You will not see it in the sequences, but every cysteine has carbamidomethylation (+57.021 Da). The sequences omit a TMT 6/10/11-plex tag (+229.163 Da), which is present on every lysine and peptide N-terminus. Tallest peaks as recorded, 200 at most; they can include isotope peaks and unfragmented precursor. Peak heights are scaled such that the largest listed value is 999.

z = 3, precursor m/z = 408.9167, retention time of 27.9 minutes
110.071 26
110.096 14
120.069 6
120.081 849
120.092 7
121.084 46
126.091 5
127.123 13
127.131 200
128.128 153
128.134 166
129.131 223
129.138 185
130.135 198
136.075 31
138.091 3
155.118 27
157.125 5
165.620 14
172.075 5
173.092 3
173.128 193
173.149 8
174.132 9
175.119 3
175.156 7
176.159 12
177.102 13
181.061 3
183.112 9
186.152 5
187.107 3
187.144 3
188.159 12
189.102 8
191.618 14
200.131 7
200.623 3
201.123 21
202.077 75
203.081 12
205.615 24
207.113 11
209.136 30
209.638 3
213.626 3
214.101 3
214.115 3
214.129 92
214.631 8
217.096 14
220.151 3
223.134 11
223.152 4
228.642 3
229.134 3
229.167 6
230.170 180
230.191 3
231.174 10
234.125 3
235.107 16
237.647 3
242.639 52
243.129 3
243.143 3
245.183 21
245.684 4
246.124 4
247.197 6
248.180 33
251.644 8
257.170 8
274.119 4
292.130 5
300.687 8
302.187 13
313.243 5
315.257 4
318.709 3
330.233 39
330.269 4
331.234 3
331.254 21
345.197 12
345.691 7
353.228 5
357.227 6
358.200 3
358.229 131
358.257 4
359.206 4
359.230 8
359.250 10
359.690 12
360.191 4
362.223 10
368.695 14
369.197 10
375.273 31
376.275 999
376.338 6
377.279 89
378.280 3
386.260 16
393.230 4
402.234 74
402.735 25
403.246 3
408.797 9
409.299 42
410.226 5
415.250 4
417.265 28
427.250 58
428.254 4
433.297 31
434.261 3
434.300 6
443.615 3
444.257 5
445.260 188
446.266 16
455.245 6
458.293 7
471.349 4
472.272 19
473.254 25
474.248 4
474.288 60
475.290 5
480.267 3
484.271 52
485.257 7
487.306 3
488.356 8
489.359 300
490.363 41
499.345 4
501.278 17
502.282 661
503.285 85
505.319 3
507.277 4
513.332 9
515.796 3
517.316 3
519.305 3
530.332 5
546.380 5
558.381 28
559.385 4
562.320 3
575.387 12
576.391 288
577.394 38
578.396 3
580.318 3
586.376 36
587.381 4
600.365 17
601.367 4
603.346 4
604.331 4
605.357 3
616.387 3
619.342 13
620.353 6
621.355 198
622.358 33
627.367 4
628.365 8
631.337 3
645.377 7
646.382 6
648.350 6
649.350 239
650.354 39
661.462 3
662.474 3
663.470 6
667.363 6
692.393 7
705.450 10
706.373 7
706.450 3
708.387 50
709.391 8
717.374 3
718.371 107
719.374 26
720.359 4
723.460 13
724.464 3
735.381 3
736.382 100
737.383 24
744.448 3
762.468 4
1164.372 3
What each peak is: 376.28 y1 | 489.36 y2 | 245.18 y2^2+ | 576.39 y3 | 723.46 y4 | 434.26 y6^2+ | 358.23 b1 | 445.26 b2 | 502.28 b3 | 649.35 b4 | 736.38 b5 | 359.25 y1-17 | 471.35 y2-18 | 558.38 y3-18 | 705.45 y4-18 | 353.23 y4-18^2+ | 762.47 y5-18 | 427.25 b2-18 | 484.27 b3-18 | 485.26 b3-17 | 631.34 b4-18 | 718.37 b5-18 | 330.23 a1 | 417.27 a2 | 474.29 a3 | 621.36 a4 | 708.39 a5 | 173.13 int. SL-28 | 183.11 int. SL-18 | 201.12 int. SL | 207.11 int. FS-28 | 217.10 int. FS-18 | 235.11 int. FS | 274.12 int. SGF-18 | 292.13 int. SGF | 120.08 imm F | 230.17 tag ion | 127.12 tag reporter | 127.13 tag reporter | 128.13 tag reporter | 128.13 tag reporter | 129.13 tag reporter | 129.14 tag reporter | 130.14 tag reporter | 121.08 imm F 13C | 174.13 int. SL-28 13C | 231.17 tag ion 13C | 245.68 y2^2+ 13C | 331.23 a1 13C | 359.23 b1 13C | 377.28 y1 13C | 378.28 y1 13C2 | 428.25 b2-18 13C | 446.27 b2 13C | 475.29 a3 13C | 490.36 y2 13C | 503.29 b3 13C | 559.39 y3-18 13C | 577.39 y3 13C | 578.40 y3 13C2 | 622.36 a4 13C | 650.35 b4 13C | 706.45 y4-18 13C | 709.39 a5 13C | 719.37 b5-18 13C | 724.46 y4 13C | 737.38 b5 13C
Candidate: QSGFSLK
Match probability: 99%
Molecular formula: C50[13C]8H95N11[15N]2O15; Calculated monoisotopic mass: 1223.7280 Da; Error: +0.2 ppm; Share of listed intensity explained: 82%; Cleavages seen: 6 of 6; Source protein: Cysteine--tRNA ligase (cysS, A0A411DND7)

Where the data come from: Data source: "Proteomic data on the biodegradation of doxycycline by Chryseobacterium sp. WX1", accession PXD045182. Species of origin: Chryseobacterium sp. P567. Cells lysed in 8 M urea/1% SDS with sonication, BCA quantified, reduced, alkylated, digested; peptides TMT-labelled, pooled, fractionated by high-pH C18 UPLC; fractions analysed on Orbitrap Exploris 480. Experimental condition: strain: WX1; material: cells; time: 24 h; medium: doxycycline degradation medium. Proteolysis: trypsin. Mass spectrometer Orbitrap Exploris 480, fragmentation HCD.